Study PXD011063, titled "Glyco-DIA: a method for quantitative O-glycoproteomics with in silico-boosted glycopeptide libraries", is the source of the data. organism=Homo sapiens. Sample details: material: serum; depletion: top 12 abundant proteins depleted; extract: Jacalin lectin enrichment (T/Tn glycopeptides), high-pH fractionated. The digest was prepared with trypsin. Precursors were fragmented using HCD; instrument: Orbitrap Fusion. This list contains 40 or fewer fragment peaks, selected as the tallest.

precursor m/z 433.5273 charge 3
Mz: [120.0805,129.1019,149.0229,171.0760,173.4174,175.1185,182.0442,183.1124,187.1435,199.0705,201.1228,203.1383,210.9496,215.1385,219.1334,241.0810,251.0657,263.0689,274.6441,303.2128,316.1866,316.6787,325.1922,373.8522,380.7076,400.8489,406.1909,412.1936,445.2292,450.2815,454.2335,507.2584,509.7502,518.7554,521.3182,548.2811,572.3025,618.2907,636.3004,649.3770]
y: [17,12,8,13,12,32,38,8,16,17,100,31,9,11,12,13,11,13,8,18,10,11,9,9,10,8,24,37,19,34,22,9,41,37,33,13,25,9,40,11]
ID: DM(+15.99)EEEQAFKR
Assignment confidence: 0.99
Alternative assignments: nothing close
Modified residues: oxidation on M2
Chemical formula: C53H83N15O21S
Monoisotopic mass: 1297.5609 Da
Precursor mass error: -0.6 ppm
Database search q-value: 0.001
Organism: Homo sapiens
Peak identities: 120.08 (Imm-F), 175.12 (y1), 199.07 (b2-CH4SO), 263.07 (b2), 303.21 (y2), 316.68 (y5-NH3++), 325.19 (y5++), 380.71 (y6-H2O++), 412.19 (precursor-CH4SO+++), 445.23 (y7-H2O++), 450.28 (y3), 454.23 (y7++), 509.75 (y8-H2O++), 518.76 (y8++), 521.32 (y4), 649.38 (y5)